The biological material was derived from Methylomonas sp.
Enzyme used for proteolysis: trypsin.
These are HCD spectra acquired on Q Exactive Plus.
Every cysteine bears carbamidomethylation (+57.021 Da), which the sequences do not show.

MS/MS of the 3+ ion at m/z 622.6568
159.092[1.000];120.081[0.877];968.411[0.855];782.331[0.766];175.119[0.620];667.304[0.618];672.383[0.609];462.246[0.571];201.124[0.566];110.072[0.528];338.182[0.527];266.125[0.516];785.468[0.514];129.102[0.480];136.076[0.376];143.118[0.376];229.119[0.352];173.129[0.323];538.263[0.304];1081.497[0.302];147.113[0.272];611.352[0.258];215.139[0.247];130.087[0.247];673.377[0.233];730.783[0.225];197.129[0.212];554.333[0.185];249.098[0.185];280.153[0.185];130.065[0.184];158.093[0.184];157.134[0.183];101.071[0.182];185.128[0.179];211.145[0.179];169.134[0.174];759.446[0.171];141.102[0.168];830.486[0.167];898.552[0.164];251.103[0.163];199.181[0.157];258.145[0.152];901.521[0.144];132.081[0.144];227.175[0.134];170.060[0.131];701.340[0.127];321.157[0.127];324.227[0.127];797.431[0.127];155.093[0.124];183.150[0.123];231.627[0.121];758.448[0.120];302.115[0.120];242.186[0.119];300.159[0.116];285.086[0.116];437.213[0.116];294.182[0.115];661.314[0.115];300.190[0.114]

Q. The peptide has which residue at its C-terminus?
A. R, arginine.

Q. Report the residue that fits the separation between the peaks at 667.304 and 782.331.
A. The distance between the peaks is 115.027, which fits the residue mass of aspartate (D), 115.027.

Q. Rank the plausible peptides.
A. HQPVPLLIWDEAEYR (confidence 0.99)

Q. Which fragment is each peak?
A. 101.07 -> imm. Q, 110.07 -> imm. H, 136.08 -> imm. Y, 158.09 -> y1-NH3, 159.09 -> imm. W, 169.13 -> int(PV-CO), 175.12 -> y1, 183.15 -> int(PL-CO), 197.13 -> int(PV), 199.18 -> int(LL-CO), 211.15 -> int(PL), 227.18 -> int(LL), 231.63 -> b4++, 249.10 -> b2-NH3, 266.13 -> b2, 280.15 -> b5++, 294.18 -> int(PVP), 302.12 -> int(WD), 321.16 -> y2-NH3, 324.23 -> int(PLL), 338.18 -> y2, 462.25 -> b4, 538.26 -> y4, 667.30 -> y5, 672.38 -> b6, 782.33 -> y6, 785.47 -> b7, 898.55 -> b8, 968.41 -> y7, 1081.50 -> y8

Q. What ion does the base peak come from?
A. You are looking at imm. W at m/z 159.092, which corresponds to the immonium ion of tryptophan.

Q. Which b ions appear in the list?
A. b2, b4, b5, b6, b7 and b8.